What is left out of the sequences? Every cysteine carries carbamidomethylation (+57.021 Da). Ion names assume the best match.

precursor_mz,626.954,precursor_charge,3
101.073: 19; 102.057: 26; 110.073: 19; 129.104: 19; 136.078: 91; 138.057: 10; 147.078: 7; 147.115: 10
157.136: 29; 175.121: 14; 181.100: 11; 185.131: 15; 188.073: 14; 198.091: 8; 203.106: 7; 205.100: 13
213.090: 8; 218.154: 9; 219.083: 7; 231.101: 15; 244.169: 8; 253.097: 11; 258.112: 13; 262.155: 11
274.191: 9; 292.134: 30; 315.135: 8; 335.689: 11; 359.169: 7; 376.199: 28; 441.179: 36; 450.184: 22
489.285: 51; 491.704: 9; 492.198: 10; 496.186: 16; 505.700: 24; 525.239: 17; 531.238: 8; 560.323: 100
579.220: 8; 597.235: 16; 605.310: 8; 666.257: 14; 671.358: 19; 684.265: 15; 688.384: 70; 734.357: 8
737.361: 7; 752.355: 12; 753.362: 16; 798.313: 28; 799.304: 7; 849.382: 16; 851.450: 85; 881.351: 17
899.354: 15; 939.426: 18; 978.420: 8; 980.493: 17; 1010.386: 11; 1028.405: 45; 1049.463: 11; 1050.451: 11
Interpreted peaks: y1 = 175.121 | y2 = 262.155 | y3 = 376.199 | y4 = 489.285 | y5 = 560.323 | y6 = 688.384 | y7 = 851.450 | y8 = 980.493 | b2 = 253.097 | b4 = 496.186 | b5 = 597.235 | b6 = 684.265 | b7 = 798.313 | b8 = 899.354 | b8++ = 450.184 | b9 = 1028.405 | y3-NH3 = 359.169 | y6-NH3 = 671.358 | y6-H2O++ = 335.689 | b5-H2O = 579.220 | b6-H2O = 666.257 | b8-H2O = 881.351 | b8-H2O++ = 441.179 | b9-H2O = 1010.386 | b9-H2O++ = 505.700 | internal AL-CO = 157.136 | internal AL = 185.131 | internal TE-CO = 203.106 | internal TE-H2O = 213.090 | internal TE = 231.101 | internal YQ = 292.134 | imm. Q = 101.073 | imm. E = 102.057 | imm. H = 110.073 | imm. Y = 136.078
Call: HDQDTSNTEYQALNSR
Assignment confidence: very high
Calculated mass: 1877.8140 Da; Matched intensity: 75%; Cleavages seen: 13 of 15; Protein match: Oligopeptidase F (pepF, A0A1D2KUE0); Location: 82-97; Measured neutral mass: 1877.840 Da; Order not shown by the fragments: H1-D2, Q3-D4

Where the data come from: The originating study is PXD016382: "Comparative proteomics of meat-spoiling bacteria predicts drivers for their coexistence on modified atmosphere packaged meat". Recorded for this sample: material: bacterial cells; medium: meat simulation medium; time: exponential growth phase. The peptides come from proteins digested with trypsin. Acquisition: HCD on Q Exactive HF-X.